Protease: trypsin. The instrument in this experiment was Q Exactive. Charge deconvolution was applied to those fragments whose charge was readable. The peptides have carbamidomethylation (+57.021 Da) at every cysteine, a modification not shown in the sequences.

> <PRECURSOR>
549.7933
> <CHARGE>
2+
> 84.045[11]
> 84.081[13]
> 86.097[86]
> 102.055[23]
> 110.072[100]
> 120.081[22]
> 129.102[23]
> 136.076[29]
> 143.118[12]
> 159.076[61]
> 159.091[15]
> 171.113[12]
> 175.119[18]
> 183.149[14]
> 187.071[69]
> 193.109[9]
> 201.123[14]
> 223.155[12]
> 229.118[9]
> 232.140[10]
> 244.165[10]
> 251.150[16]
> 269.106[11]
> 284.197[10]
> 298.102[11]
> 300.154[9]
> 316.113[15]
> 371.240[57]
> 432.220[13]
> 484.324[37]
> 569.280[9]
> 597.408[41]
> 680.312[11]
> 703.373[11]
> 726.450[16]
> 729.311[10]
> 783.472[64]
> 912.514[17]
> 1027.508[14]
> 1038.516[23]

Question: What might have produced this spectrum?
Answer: DAEGEILPVR [very strong]

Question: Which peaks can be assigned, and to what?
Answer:
- imm E-H2O, 84.045
- imm L/I, 86.097
- imm E, 102.055
- a2, 159.076
- y1, 175.119
- b2, 187.071
- b3-H2O, 298.102
- int(GEI), 300.154
- b3, 316.113
- y3, 371.240
- y4, 484.324
- y5, 597.408
- y6, 726.450
- y7, 783.472
- y8, 912.514